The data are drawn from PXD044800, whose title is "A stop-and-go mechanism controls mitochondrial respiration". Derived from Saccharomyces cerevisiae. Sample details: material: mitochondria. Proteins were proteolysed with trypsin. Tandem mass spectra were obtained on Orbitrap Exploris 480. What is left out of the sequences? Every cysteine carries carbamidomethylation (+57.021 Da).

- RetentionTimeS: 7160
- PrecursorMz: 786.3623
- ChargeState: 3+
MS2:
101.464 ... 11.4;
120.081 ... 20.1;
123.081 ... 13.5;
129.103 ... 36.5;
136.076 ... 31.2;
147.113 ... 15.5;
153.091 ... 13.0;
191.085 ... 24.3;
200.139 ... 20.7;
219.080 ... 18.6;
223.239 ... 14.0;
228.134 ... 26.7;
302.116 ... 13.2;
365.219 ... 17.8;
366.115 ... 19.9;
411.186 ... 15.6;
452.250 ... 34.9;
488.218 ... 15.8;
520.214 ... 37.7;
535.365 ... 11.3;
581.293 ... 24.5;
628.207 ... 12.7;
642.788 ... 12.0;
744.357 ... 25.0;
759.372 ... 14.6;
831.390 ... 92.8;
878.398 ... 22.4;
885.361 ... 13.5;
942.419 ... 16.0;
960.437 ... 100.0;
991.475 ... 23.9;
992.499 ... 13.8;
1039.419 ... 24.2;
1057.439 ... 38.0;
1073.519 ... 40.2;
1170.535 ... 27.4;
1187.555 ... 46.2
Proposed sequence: M[Oxidation]AM[Oxidation]FDKEATINLESYESAFK, secure
Modified residues: oxidation on M1 and oxidation on M3
Explained intensity: 82%
Protein: Probable electron transfer flavoprotein-ubiquinone oxidoreductase, mitochondrial (CIR2, Q08822)
Taxon: Saccharomyces cerevisiae
Measured neutral mass: 2356.065 Da
Order taken from the database: M1-A2, F4-D5, K6-E7, A8-T9, A18-F19
Peak identities: immonium F = 120.081, y1-H2O = 129.103, immonium Y = 136.076, y1 = 147.113, a2 = 191.085, internal IN-CO = 200.139, b2 = 219.080, internal IN = 228.134, b3-CH4SO = 302.116, y3 = 365.219, b3 = 366.115, y4 = 452.250, b9-H2O++ = 520.214, y5 = 581.293, b5 = 628.207, b11++ = 642.788, y6 = 744.357, y7 = 831.390, b7 = 885.361, y8-H2O = 942.419, y8 = 960.437, b9-H2O = 1039.419, b9 = 1057.439, y9 = 1073.519, b10 = 1170.535, y10 = 1187.555